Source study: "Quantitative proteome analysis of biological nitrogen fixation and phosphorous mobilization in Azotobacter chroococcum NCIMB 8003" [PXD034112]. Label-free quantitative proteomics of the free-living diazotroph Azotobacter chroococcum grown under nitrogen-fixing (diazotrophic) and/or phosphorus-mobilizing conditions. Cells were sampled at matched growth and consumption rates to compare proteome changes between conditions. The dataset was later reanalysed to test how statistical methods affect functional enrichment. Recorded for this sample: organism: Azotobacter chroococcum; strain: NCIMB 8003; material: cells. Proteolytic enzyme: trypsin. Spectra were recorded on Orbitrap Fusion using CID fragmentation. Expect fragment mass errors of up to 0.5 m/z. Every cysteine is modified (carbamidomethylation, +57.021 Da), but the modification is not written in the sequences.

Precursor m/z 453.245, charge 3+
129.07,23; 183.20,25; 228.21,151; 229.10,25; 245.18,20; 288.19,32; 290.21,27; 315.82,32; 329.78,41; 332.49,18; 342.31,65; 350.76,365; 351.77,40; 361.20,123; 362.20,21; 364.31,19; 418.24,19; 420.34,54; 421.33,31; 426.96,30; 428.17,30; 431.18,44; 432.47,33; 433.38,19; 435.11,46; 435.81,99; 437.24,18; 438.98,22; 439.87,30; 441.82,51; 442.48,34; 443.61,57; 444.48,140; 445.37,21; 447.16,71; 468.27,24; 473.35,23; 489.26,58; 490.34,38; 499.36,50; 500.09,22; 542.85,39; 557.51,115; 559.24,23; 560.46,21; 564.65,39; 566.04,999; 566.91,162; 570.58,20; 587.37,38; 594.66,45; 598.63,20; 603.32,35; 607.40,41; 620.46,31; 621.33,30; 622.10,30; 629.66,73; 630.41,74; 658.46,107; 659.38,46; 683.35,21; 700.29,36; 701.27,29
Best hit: VKPFWPNQADR - very high
Order not shown by the fragments: V1-K2, P3-W5, D10-R11
Matched peaks:
ion	m/z
b2+	228.21
y2+	290.21
y6++	350.76
y3+	361.20
y3+ iso1	362.20
y4+	489.26
y9++	566.04
y5+	603.32
b5+	658.46
b5+ iso1	659.38
y6+	700.29